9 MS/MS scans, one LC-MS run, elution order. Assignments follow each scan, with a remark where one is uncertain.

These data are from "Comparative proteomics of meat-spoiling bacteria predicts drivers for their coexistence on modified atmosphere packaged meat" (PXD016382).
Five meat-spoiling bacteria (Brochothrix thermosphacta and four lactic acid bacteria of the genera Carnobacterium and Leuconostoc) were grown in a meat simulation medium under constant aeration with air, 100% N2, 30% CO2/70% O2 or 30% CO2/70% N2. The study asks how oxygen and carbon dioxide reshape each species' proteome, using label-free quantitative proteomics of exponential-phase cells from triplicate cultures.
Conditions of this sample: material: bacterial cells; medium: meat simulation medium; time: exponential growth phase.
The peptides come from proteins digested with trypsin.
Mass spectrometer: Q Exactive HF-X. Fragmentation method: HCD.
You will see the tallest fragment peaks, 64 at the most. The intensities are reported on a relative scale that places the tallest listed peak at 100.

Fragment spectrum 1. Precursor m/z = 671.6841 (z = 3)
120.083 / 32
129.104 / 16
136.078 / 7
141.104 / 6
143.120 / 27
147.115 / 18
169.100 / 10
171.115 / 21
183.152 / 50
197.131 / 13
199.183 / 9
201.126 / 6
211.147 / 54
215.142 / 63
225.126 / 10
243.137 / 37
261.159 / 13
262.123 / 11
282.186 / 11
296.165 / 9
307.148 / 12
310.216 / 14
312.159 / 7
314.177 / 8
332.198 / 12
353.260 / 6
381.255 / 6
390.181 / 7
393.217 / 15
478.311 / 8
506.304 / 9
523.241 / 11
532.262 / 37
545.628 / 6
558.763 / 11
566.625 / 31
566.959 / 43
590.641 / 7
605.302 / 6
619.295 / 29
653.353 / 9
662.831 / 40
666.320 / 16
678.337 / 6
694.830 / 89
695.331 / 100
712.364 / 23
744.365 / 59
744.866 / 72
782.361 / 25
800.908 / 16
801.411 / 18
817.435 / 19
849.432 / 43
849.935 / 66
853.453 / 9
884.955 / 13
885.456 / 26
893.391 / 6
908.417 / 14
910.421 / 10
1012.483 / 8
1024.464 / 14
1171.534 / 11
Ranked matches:
- EIAPLVGGGGGGRPDM[Oxidation]AQAGGK via the M+2 peak - probable
Peak labels: 129.104 [y1-H2O], 147.115 [y1], 215.142 [a2], 225.126 [b2-H2O], 243.137 [b2], 261.159 [y3], 282.186 [int IAP], 296.165 [b3-H2O], 310.216 [int PLV], 314.177 [b3], 332.198 [y4], 381.255 [int APLV], 393.217 [b4-H2O], 506.304 [b5-H2O], 566.625 [y19+++], 566.959 [y19+++ 13C], 662.831 [y16-CH4SO++], 666.320 [y15++], 678.337 [y7], 694.830 [y16++], 695.331 [y16++ 13C], 712.364 [y17-CH4SO++], 744.365 [y17++], 744.866 [y17++ 13C], 800.908 [y18++], 801.411 [y18++ 13C], 817.435 [y19-CH4SO++], 849.432 [y19++], 849.935 [y19++ 13C], 884.955 [y20++], 885.456 [y20++ 13C]

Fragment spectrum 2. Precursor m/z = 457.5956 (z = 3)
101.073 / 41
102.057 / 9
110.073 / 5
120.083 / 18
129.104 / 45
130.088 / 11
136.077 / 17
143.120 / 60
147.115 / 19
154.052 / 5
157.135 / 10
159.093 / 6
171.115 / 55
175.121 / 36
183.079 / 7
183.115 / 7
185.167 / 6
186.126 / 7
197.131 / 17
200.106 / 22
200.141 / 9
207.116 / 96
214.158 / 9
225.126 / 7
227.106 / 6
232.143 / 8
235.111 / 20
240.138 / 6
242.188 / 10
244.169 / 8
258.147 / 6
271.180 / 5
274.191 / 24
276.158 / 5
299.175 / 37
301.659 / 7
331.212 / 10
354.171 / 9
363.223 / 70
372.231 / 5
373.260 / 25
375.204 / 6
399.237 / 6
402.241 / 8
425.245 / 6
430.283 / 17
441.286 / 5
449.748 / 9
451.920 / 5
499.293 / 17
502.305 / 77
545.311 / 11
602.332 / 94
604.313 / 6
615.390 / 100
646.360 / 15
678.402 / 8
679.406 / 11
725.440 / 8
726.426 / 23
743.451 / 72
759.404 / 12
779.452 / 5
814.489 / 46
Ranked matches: unassigned

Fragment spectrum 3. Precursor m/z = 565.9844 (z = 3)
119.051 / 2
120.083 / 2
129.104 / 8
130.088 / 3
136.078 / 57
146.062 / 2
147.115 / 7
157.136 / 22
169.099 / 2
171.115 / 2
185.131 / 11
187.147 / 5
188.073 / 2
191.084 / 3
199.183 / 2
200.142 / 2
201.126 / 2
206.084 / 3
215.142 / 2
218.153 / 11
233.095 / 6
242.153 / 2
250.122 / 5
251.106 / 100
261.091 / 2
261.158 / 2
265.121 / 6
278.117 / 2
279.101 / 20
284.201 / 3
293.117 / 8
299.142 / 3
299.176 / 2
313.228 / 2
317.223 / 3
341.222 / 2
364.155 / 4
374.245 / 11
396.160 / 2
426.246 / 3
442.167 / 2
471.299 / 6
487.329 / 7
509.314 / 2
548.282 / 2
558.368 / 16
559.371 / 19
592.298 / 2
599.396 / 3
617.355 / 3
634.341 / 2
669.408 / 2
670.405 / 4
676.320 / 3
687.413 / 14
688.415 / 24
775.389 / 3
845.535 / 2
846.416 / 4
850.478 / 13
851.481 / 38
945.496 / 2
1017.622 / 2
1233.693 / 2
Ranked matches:
- ALNYSETAFVKPLNK via the M+1 peak - secure
Peak labels: 120.083 [F immonium], 129.104 [y1-H2O], 130.088 [y1-NH3], 136.078 [Y immonium], 147.115 [y1], 157.136 [a2], 185.131 [b2], 261.158 [y2], 299.176 [b3], 341.222 [y6-NH3++], 374.245 [y3], 471.299 [y4], 509.314 [y9++], 599.396 [y5], 617.355 [y11++], 845.535 [y7], 1017.622 [y9], 1233.693 [y11]

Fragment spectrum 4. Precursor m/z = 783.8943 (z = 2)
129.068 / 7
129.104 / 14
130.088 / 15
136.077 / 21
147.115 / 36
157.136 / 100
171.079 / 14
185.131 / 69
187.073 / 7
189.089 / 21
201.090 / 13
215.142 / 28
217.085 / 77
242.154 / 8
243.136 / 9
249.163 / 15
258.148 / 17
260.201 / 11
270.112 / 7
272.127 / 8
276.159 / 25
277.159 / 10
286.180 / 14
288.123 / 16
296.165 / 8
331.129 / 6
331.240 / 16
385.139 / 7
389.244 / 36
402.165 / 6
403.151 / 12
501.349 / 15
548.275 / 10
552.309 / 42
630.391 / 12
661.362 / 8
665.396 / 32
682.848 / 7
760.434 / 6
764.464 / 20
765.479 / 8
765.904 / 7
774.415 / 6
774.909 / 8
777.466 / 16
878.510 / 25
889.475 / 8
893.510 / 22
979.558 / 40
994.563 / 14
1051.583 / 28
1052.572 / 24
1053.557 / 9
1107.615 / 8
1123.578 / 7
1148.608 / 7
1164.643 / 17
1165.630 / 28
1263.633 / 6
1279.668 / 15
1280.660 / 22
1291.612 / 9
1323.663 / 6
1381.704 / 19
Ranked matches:
- TDAN[Deamidated]GQTTFEGLALK - secure
Peak labels: 129.104 [y1-H2O], 130.088 [y1-NH3], 147.115 [y1], 189.089 [a2], 217.085 [b2], 242.154 [int GLA], 260.201 [y2], 270.112 [b3-H2O], 288.123 [b3], 331.240 [y3], 385.139 [b4-H2O], 402.165 [int N[Deamidated]GQT], 403.151 [b4], 501.349 [y5], 630.391 [y6], 760.434 [y7-NH3], 777.466 [y7], 878.510 [y8], 979.558 [y9], 1107.615 [y10], 1164.643 [y11], 1279.668 [y12]

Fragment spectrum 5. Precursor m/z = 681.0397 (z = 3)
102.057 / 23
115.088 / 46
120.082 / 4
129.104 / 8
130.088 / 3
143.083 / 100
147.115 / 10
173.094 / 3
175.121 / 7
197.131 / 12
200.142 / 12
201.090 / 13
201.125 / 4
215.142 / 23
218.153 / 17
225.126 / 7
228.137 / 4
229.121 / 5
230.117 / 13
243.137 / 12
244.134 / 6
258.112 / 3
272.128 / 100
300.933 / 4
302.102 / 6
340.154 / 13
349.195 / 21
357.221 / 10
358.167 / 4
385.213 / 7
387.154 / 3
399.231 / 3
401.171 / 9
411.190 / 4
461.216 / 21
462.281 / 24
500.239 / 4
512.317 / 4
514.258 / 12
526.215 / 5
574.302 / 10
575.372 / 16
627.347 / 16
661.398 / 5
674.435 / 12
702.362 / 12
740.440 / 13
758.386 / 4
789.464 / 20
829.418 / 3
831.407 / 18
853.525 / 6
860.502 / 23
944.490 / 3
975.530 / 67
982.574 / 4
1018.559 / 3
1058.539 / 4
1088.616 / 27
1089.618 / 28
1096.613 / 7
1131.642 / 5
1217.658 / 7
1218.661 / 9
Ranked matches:
- KQLEGAILENIEQIGNDR via the M+1 peak - probable
Peak labels: 102.057 [E immonium], 120.082 [b2-H2O++], 175.121 [y1], 461.216 [y4], 574.302 [y5], 702.362 [y6], 740.440 [b7], 831.407 [y7], 853.525 [b8], 944.490 [y8], 982.574 [b9], 1058.539 [y9], 1096.613 [b10]

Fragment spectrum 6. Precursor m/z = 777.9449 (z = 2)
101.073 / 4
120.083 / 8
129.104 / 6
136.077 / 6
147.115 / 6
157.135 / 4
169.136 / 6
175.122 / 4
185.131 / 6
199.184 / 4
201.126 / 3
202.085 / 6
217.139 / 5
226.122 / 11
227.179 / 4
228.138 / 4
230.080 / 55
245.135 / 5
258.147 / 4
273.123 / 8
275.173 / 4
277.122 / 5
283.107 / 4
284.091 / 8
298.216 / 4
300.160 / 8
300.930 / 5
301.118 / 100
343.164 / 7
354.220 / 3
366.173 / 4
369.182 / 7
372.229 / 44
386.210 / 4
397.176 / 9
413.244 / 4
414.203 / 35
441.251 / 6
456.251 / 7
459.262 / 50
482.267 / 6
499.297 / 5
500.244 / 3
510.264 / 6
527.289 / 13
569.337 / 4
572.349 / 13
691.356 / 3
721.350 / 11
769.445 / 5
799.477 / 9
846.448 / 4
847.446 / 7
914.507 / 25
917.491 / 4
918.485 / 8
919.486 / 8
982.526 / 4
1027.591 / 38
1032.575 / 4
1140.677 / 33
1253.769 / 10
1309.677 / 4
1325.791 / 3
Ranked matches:
- NDALLLDNIISPQK via the M+1 peak - secure
Peak labels: 101.073 [Q immonium], 129.104 [y1-H2O], 147.115 [y1], 157.135 [int AL-CO], 185.131 [int AL], 199.184 [int LL-CO], 201.126 [int IS], 202.085 [a2], 226.122 [int PQ], 227.179 [int LL], 228.138 [int NI], 230.080 [b2], 258.147 [y2-NH3], 273.123 [a3], 275.173 [y2], 283.107 [b3-H2O], 284.091 [b3-NH3], 298.216 [int ALL], 300.160 [int DAL], 301.118 [b3], 343.164 [int LDN], 354.220 [y3-H2O], 372.229 [y3], 386.210 [a4], 397.176 [b4-NH3], 413.244 [int DALL], 414.203 [b4], 441.251 [y4-H2O], 456.251 [int LLDN], 459.262 [y4], 499.297 [a5], 510.264 [b5-NH3], 527.289 [b5], 572.349 [y5], 799.477 [y7], 914.507 [y8], 982.526 [b9], 1027.591 [y9], 1140.677 [y10], 1253.769 [y11]

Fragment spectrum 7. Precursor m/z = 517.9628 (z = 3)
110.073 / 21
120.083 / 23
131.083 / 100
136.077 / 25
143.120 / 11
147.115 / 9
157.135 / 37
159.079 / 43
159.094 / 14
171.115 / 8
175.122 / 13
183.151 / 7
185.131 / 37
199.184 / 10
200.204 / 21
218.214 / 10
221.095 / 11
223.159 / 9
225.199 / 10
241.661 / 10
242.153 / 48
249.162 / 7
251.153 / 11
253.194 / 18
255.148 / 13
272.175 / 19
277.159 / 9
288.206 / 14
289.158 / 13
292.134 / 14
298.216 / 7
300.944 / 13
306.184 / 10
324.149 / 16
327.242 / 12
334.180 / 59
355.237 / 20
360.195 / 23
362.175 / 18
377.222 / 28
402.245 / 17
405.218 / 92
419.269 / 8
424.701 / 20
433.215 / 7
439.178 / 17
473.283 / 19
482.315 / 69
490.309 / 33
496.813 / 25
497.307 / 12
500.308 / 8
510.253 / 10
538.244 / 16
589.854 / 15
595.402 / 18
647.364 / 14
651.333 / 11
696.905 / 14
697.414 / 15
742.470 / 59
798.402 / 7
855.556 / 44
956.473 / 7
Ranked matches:
- SAVDWHIFLPIPR via the M+1 peak - secure
Peak labels: 110.073 [H immonium], 120.083 [F immonium], 131.083 [a2], 159.079 [b2], 159.094 [W immonium], 175.122 [y1], 241.661 [y4++], 255.148 [y2-NH3], 272.175 [y2], 439.178 [int DWH], 482.315 [y4], 496.813 [y8++], 538.244 [int VDWH], 589.854 [y9++], 595.402 [y5], 647.364 [y10++], 696.905 [y11++], 742.470 [y6], 855.556 [y7], 956.473 [b8]

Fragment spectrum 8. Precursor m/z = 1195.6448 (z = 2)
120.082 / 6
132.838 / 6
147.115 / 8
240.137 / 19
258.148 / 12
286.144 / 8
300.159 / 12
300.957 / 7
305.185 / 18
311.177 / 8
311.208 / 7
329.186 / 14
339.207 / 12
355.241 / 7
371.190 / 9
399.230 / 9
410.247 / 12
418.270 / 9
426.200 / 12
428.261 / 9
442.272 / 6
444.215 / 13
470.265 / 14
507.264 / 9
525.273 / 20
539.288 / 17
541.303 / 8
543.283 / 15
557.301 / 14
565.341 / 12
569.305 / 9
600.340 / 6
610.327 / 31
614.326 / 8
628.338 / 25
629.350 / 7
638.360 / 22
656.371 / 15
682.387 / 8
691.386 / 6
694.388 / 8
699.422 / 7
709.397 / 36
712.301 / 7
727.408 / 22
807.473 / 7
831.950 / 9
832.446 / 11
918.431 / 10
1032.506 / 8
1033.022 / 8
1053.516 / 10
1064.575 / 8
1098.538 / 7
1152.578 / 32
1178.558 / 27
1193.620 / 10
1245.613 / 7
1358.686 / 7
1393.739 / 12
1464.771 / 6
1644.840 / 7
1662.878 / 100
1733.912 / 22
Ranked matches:
- VGTVADLAPTASIEEQLEFIGTK via the M+1 peak - secure
Peak labels: 120.082 [F immonium], 147.115 [y1], 240.137 [b3-H2O], 258.148 [b3], 286.144 [int VAD], 300.159 [int ADL], 305.185 [y3], 329.186 [int GTVA], 339.207 [b4-H2O], 399.230 [int VADL], 410.247 [b5-H2O], 418.270 [y4], 470.265 [int PTASI], 525.273 [b6-H2O], 543.283 [b6], 565.341 [y5], 638.360 [b7-H2O], 656.371 [b7], 694.388 [y6], 709.397 [b8-H2O], 727.408 [b8], 807.473 [y7], 831.950 [y15++], 832.446 [y15++ 13C], 1064.575 [y9], 1193.620 [y10], 1393.739 [y12], 1464.771 [y13], 1662.878 [y15], 1733.912 [y16]

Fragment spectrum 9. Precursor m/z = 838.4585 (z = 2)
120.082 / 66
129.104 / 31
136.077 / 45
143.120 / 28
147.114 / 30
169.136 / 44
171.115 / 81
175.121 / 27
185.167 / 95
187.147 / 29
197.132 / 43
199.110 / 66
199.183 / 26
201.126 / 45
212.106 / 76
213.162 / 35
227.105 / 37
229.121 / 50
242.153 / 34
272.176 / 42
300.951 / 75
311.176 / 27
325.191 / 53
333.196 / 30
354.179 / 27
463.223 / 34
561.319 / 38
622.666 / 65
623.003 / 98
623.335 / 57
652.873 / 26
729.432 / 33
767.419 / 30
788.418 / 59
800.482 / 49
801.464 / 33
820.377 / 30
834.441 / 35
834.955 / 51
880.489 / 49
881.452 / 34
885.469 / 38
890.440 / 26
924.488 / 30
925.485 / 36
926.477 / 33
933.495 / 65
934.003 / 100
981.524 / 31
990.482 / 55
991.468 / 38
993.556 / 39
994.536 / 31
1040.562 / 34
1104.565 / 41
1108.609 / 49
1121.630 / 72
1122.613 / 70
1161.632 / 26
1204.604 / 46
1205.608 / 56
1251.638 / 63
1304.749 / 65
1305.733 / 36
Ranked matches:
- VASNPVDILTYAVWK - probable
Peak labels: 129.104 [y1-H2O], 136.077 [Y immonium], 143.120 [a2], 147.114 [y1], 171.115 [b2], 333.196 [y2], 354.179 [b4-H2O], 652.873 [y11++], 767.419 [y6], 880.489 [y7], 1108.609 [y9], 1304.749 [y11]